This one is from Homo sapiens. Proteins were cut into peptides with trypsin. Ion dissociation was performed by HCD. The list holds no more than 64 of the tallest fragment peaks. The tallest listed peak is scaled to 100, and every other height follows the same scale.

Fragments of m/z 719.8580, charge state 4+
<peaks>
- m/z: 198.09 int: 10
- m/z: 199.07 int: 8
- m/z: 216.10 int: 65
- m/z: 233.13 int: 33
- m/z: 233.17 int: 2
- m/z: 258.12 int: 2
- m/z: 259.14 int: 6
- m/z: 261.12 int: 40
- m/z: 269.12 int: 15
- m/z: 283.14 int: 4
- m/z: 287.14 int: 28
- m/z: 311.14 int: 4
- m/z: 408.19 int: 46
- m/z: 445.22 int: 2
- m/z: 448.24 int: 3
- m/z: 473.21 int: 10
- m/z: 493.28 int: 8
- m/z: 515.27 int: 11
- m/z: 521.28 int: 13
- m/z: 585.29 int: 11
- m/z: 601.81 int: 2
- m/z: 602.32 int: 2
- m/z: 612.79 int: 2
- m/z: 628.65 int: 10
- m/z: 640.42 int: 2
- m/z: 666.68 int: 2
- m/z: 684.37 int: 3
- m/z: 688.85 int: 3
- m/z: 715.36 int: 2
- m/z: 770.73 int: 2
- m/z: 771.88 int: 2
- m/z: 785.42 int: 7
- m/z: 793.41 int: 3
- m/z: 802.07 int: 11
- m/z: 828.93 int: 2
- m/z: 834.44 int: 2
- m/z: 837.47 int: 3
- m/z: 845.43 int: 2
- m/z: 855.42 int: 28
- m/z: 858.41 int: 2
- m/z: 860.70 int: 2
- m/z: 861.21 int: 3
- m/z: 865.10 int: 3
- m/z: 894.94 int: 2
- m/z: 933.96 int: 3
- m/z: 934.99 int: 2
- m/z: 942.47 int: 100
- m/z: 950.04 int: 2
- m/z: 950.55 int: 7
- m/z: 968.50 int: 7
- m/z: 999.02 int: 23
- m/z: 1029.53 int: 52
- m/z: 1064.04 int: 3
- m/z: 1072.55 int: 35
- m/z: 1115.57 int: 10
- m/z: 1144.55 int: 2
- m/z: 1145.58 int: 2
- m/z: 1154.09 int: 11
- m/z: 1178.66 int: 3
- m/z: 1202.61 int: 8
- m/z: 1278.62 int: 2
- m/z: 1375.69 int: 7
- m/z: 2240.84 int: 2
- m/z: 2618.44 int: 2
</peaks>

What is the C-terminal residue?
R = arginine.

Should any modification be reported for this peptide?
No, there is none to report.

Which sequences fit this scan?
1. NTAWPYFLPMLNRQDPFTVHMAAR	secure

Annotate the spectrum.
942.47  y16(2+)
216.10  b2
1029.53  y9
408.19  int PYF
261.12  int PY
1072.55  y18(2+)
233.13  int PY-CO
287.14  b3
999.02  y17(2+)
269.12  b3-H2O
521.28  int PYFL
515.27  y9(2+)
585.29  y5
1154.09  y19(2+)
802.07  y20(3+)
473.21  b4
628.65  y16(3+)
198.09  b2-H2O
199.07  b2-NH3
1202.61  y20(2+)
785.42  y7
259.14  a3
283.14  int YF-CO
311.14  int YF
448.24  y4
933.96  y16-NH3(2+)
1064.04  y18-NH3(2+)
684.37  y6
445.22  a4
1144.55  y10
858.41  b14-NH3(2+)
258.12  int AW
771.88  y13(2+)

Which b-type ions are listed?
b2, b3 and b4.

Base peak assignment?
The peak at m/z 942.47 comes from y16(2+), that is, the last 16 residues (PMLNRQDPFTVHMAAR), charge 2+.

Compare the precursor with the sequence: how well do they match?
The calculated m/z equals 719.8585; accordingly, the error equals -0.7 ppm.